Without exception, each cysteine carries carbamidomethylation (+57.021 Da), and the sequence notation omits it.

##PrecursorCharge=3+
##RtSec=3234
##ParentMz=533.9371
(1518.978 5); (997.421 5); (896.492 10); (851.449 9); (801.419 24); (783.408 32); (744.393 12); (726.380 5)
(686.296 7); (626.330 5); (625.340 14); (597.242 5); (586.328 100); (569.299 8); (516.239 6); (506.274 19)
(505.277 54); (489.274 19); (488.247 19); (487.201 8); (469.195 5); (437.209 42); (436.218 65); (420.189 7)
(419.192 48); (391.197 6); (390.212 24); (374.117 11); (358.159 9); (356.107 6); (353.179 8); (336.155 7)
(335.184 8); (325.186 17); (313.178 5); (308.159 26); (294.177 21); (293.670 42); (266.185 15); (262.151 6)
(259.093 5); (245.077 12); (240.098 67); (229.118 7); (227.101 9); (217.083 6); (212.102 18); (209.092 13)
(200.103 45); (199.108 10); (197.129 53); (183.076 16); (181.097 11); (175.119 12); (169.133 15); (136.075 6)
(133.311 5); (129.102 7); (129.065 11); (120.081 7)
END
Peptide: AQLDEELGGTPVQSR (prob. 99%)
Molecular formula: C66H110N20O26
Monoisotopic mass: 1598.7900 Da
Backbone bonds with an ion: 9 of 14
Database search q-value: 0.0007
Protein: Gelsolin (GSN, P06396)
Residues: 511-525
Organism: Homo sapiens
Observed mass: 1598.789 Da
Peptide ends: one end was not made by the enzyme
Labelled peaks: y1+ at 175.119; b2-NH3+ at 183.076; b2+ at 200.103; y2+ at 262.151; y5++ at 293.670; int PVQ at 325.186; y6-H2O++ at 335.184; int DEE-H2O at 356.107; int LDE at 358.159; int DEE at 374.117; y3+ at 390.212; int LDEE at 487.201; y4+ at 489.274; y5-NH3+ at 569.299; y5+ at 586.328; b6+ at 686.296; y7-H2O+ at 726.380; y7+ at 744.393; y8-H2O+ at 783.408; y8+ at 801.419; y9-H2O+ at 896.492

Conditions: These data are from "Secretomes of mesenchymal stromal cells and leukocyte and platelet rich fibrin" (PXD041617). The specimen is from Homo sapiens. Recorded for this sample: material: L-PRF conditioned medium; extract: conditioned medium, 3 kDa ultrafiltration. Proteins were cut into peptides with trypsin. Instrument = LTQ Orbitrap Elite; fragmentation = HCD.